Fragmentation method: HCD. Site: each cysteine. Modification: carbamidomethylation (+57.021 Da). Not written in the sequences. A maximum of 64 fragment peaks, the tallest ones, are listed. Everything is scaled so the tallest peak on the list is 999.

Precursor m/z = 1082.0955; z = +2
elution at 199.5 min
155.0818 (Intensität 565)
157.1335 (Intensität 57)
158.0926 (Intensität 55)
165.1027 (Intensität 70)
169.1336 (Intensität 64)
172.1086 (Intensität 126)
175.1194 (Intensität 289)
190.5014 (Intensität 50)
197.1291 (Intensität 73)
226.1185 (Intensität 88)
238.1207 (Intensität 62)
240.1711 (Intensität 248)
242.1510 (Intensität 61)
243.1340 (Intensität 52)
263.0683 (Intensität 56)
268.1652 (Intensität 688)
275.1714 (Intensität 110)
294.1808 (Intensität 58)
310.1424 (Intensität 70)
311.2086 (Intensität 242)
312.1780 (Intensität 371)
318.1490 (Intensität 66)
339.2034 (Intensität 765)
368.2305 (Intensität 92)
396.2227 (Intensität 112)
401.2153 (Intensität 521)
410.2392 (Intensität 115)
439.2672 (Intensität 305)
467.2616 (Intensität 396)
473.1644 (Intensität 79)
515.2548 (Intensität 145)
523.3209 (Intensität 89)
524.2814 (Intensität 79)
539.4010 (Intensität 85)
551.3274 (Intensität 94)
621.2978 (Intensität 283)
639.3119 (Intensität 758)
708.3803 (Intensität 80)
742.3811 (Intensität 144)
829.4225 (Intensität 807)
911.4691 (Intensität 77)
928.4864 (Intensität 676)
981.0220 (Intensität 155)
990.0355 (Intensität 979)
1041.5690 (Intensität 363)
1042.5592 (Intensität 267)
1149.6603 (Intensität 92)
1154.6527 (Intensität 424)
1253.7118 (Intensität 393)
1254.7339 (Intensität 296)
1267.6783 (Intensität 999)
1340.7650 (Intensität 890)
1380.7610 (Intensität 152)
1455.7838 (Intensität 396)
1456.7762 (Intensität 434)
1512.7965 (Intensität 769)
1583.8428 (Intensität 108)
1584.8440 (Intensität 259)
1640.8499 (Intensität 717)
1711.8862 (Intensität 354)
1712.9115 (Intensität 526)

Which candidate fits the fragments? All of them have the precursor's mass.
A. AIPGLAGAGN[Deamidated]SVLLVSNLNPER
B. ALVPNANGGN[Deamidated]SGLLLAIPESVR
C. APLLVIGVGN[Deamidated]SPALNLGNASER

Option A. Matched b and y fragment ions: 18 for A, 3 for B and 1 for C.

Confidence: 99%
Peak labels:
- int PG, 155.0818
- a2, 157.1335
- y1-NH3, 158.0926
- y1, 175.1194
- int GLA, 242.1510
- int IPG, 268.1652
- a4, 311.2086
- b4, 339.2034
- int PGLAG, 396.2227
- y3, 401.2153
- int PGLAGA, 467.2616
- y4, 515.2548
- b6, 523.3209
- y6, 742.3811
- y7, 829.4225
- y8-NH3, 911.4691
- y8, 928.4864
- y20-H2O^2+, 981.0220
- y20^2+, 990.0355
- y9, 1041.5690
- y10, 1154.6527
- y11, 1253.7118
- y12, 1340.7650
- y13, 1455.7838
- y13 isotope, 1456.7762
- y14, 1512.7965
- y15, 1583.8428
- y16, 1640.8499
- y17, 1711.8862